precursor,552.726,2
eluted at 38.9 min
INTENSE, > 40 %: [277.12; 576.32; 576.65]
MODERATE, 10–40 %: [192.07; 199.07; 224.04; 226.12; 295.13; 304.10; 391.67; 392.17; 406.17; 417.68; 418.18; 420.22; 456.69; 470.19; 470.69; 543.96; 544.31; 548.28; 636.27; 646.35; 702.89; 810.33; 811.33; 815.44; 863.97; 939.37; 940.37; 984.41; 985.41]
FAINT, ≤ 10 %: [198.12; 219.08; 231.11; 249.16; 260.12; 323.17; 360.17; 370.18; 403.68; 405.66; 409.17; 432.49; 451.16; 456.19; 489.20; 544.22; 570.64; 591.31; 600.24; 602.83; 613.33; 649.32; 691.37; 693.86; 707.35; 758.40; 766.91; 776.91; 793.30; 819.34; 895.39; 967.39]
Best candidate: C[Propionamide]GKEFC[Propionamide]EF
Estimated confidence: very high, 99%
Calculated monoisotopic mass: 1103.4416 Da
Matched intensity: 18%
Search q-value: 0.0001
Neutral mass: 1103.437 Da
Order not fixed by the main ion series: C1-K3
Fragment annotation: 277.12 is y2-H2O+, 295.13 is y2+, 360.17 is b3+, 405.66 is b6++, 451.16 is y3-H2O+, 456.69 is y7-H2O++, 470.19 is b7++, 489.20 is b4+, 544.22 is precursor-NH3++, 636.27 is b5+, 793.30 is b6-NH3+, 810.33 is b6+, 939.37 is b7+

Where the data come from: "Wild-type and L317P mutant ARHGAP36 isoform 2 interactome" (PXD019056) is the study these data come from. The biological material was derived from Mus musculus. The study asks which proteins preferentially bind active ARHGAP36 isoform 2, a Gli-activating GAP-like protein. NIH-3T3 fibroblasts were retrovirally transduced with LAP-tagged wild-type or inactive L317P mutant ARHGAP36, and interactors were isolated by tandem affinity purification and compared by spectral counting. NIH-3T3 cells expressing LAP-tagged ARHGAP36 (24 h post-transduction) lysed; anti-GFP capture, PreScission elution, S-protein agarose purification; on-bead DTT/acrylamide reduction-alkylation and Trypsin/LysC digestion; nanoLC-MS/MS (Q Exactive HF-X or Orbitrap Fusion), Byonic search, spectral counting. Recorded for this sample: strain: NIH-3T3; material: fibroblast cells; treatment: retroviral transduction of ARHGAP36-LAP; time: 24 hours after transduction; medium: DMEM with 10% calf serum; extract: LAP tandem affinity purification (anti-GFP and S-protein beads), on-bead digest. Protease: trypsin.